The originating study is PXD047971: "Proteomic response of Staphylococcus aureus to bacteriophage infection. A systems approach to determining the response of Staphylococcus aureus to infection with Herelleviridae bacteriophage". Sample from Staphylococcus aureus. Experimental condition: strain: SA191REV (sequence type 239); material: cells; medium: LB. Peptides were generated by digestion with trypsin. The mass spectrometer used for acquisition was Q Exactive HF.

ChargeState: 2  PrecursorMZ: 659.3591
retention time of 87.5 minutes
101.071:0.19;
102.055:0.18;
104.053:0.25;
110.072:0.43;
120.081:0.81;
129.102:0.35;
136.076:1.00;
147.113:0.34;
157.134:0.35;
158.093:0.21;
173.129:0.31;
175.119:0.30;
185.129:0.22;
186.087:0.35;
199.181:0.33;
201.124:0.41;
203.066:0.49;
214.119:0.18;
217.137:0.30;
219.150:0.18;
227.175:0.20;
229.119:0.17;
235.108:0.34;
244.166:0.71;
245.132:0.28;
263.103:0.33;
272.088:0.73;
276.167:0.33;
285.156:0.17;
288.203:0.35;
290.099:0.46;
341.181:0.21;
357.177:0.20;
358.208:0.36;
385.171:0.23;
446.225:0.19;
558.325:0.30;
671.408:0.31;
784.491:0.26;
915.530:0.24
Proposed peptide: SDSIMILSINPK (99%)
Formula: C57H100N14O19S | Precursor mass error: +2.0 ppm | Matched intensity: 39% | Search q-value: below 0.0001 | Residues whose order the peaks leave open: S1-D2, S8-I9
Ion assignments: b3-H2O at 272.088 | y2 at 244.166 | b2 at 203.066 | b3 at 290.099 | y3 at 358.208 | y1-H2O at 129.102 | y1 at 147.113 | y6 at 671.408 | y5 at 558.325 | y7 at 784.491 | imm M at 104.053 | y8 at 915.530 | b4-H2O at 385.171 | y3-NH3 at 341.181